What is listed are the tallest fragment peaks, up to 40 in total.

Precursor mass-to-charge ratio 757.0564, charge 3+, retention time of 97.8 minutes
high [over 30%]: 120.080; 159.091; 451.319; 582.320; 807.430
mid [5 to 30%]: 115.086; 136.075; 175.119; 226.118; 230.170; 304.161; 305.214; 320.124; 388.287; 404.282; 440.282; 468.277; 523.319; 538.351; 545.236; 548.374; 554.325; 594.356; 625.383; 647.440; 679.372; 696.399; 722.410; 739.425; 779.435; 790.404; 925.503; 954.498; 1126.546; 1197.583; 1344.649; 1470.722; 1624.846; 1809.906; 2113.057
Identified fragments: 451.319 = y1 +K(tmtpro) | 538.351 = y2 +S | 625.383 = y3 +S | 739.425 = y4 +N | 925.503 = y5 +W | 468.277 = b1 +(tmtpro)-Y | 582.320 = b2 +N | 679.372 = b3 +P | 807.430 = b4 +Q | 954.498 = b5 +F | 1126.546 = b7 +GD | 1197.583 = b8 +A | 1344.649 = b9 +F | 790.404 = b4-NH3 | 440.282 = a1 | 554.325 = a2 | 779.435 = a4 | 226.118 = internal PQ | 320.124 = internal FGD | 545.236 = internal PQFGD | 120.080 = imm(F) | 136.075 = imm(Y) | 159.091 = imm(W) | 305.214 = tag ion
Matches:
* (tmtpro)-YNPQFGDAFWNSSK(tmtpro) 0.99
Mods: a TMTpro tag on the N-terminus and a TMTpro tag on K14; Mass error: +0.6 ppm; Matched intensity: 77%; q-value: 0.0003; Neutral mass: 2268.147 Da; Stretches of unproven order: G6-D7

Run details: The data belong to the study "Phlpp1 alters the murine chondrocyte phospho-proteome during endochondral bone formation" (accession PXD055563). The sample was obtained from Mus musculus. Sample conditions: material: chondrocytes; extract: total protein (unenriched); fraction: 01. The protease here was trypsin. Mass spectrometer used: Orbitrap Fusion Lumos.